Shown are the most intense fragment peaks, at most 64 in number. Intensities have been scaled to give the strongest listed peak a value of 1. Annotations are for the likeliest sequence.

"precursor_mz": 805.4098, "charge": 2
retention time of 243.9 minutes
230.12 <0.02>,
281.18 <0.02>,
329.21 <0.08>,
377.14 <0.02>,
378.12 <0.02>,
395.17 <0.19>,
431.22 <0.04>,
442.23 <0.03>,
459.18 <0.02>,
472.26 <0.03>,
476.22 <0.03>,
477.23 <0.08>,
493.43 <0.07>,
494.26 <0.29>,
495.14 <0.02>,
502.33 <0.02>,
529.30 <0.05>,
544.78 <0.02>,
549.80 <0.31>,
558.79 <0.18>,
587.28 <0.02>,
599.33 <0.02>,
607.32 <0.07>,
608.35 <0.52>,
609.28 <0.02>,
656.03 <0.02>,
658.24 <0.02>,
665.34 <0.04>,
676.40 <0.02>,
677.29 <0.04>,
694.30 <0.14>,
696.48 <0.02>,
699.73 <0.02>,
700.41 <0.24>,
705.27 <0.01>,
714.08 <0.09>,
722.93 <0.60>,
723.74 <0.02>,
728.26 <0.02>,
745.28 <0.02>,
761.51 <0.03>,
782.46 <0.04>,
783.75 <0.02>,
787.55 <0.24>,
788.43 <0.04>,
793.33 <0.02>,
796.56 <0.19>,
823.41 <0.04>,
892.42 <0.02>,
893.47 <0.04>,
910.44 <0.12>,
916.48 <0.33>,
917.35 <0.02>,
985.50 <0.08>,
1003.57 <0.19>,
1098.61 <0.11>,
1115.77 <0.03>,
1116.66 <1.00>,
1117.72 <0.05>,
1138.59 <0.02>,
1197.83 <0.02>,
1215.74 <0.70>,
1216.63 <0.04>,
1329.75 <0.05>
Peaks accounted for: b8 at 1116.66, b9 at 1215.74, b6 at 916.48, y4 at 494.26, b4 at 700.41, b5 at 787.55, precursor-H2O++ at 796.56, y3 at 395.17, b7 at 1003.57, y6 at 694.30, y8 at 910.44, b8-H2O at 1098.61, b7-H2O at 985.50, y4-NH3 at 477.23, y5 at 607.32, b8 isotope at 1117.72, b10 at 1329.75, b9 isotope at 1216.63, y7 at 823.41, y8-NH3 at 893.47, b5 isotope at 788.43, y6-NH3 at 677.29, b2 at 472.26, y4-H2O at 476.22, y3-H2O at 377.14, b3 at 587.28, y10 at 1138.59, y2 at 281.18, y6-H2O at 676.40, b6 isotope at 917.35, y4 isotope at 495.14, y8-H2O at 892.42
Call: [TMT6plex]-LEDLSESIVNDF, probability 0.99
Modifications: a TMT 6/10/11-plex tag on the N-terminus | Error: -2.2 ppm | Share of listed intensity explained: 65% | Cleavages seen: 9 of 11 | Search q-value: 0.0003 | Protein match: Transmembrane emp24 domain-containing protein 10 (Tmed10, Q63584) | Position in protein: 154-165 | Taxon: Rattus norvegicus | Neutral mass: 1608.805 Da | Order taken from the database: L1-E2, D11-F12

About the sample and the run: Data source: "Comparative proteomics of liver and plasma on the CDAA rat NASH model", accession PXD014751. The biological material was derived from Rattus norvegicus. Conditions of this sample: strain: Han Wistar (RjHan:WI); time: 12 weeks on diet; diet: CDAA and CSAA animals mixed in one TMT plex. enzyme=trypsin. Precursors were fragmented using CID; instrument: Orbitrap Fusion Lumos. Fragment masses are of low resolution, good to about 0.5 m/z.